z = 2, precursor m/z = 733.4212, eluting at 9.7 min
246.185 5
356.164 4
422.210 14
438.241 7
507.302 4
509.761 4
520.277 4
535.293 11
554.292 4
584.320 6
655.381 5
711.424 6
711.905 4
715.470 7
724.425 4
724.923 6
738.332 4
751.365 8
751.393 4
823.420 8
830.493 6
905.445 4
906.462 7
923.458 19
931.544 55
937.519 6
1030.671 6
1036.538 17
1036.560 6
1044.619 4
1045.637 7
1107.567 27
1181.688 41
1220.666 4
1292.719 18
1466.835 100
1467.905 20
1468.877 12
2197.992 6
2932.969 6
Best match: (cam)-VQHITDATLAIVK
Reliability: moderate
Runners-up: none
Observed mass: 1464.828 Da
Peak assignments:
* 246.185 = y2
* 422.210 = b3
* 507.302 = a4
* 509.761 = b9-H2O 2+
* 535.293 = b4
* 554.292 = b10 2+
* 655.381 = y12 2+
* 715.470 = y7
* 724.425 = parent-H2O 2+
* 724.923 = parent-NH3 2+
* 751.365 = b6
* 830.493 = y8
* 905.445 = b8-H2O
* 923.458 = b8
* 931.544 = y9
* 1036.538 = b9
* 1044.619 = y10
* 1107.567 = b10
* 1181.688 = y11
* 1220.666 = b11
* 1292.719 = y12-NH3

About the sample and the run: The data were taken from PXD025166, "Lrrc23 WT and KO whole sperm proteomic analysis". Derived from Mus musculus. Sample conditions: material: sperm; genotype: wild type; extract: urea lysate, trypsin digest. Cleaved with trypsin. MS/MS acquired on timsTOF Pro.